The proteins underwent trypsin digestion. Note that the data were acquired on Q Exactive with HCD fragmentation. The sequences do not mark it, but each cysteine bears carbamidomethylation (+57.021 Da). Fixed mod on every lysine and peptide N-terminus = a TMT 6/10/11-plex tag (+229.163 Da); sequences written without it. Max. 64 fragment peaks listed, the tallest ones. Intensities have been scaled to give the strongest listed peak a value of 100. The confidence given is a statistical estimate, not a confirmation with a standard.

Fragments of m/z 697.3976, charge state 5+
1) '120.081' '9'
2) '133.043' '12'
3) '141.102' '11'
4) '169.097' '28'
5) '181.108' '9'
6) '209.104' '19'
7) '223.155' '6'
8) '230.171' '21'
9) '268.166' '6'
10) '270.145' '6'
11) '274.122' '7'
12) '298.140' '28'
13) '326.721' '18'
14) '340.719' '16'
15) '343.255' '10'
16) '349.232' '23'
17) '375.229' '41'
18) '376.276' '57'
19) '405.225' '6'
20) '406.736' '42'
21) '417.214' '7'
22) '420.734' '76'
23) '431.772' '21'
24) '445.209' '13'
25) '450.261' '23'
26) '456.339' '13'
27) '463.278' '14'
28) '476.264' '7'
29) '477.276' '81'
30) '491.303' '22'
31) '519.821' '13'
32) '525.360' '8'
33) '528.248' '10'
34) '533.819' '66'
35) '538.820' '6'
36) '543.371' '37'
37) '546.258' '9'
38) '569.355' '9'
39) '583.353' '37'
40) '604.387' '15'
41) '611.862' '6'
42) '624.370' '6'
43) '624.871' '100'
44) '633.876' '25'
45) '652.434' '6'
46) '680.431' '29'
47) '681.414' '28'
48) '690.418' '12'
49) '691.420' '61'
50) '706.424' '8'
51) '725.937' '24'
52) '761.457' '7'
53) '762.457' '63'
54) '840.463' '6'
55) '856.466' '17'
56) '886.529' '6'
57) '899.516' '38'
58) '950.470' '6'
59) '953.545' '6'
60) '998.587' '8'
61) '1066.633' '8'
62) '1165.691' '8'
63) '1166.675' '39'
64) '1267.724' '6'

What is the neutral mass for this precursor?
3481.952 Da, the result of (m/z minus 1.00728) times 5.

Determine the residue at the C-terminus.
K (lysine).

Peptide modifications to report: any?
No, none.

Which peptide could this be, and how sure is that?
LLSHCLLVTLAAHLPAEFTPAVHASLDK 0.99

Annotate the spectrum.
376.276  y1
491.303  y2
604.387  y3
691.420  y4
762.457  y5
899.516  y6
450.261  y6 2+
998.587  y7
1166.675  y9
1267.724  y10
856.466  y14 2+
343.255  b1
456.339  b2
543.371  b3
680.431  b4
340.719  b4 2+
840.463  b5
420.734  b5 2+
953.545  b6
477.276  b6 2+
1066.633  b7
533.819  b7 2+
1165.691  b8
583.353  b8 2+
633.876  b9 2+
690.418  b10 2+
725.937  b11 2+
761.457  b12 2+
886.529  b14 2+
525.360  b3-H2O
624.871  b9-H2O 2+
681.414  b10-H2O 2+
652.434  a4
141.102  internal PA-CO
169.097  internal PA
181.108  internal AH-CO
209.104  internal AH
268.166  internal PAV
270.145  internal TPA
274.122  internal CL
298.140  internal PAE
405.225  internal PAVH
417.214  internal FTPA
445.209  internal PAEF
476.264  internal PAVHA
546.258  internal PAEFT
120.081  Imm-F
133.043  Imm-C(cam)
230.171  cleaved tag

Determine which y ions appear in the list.
y1, y2, y3, y4, y5, y6, y7, y9, y10 and y14.

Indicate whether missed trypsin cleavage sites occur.
No missed cleavages.

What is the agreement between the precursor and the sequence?
The theoretical value, m/z 697.3978, yields a relative error of -0.3 ppm.

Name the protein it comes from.
Hemoglobin subunit alpha (HBA1, P69905), residues 101 to 128.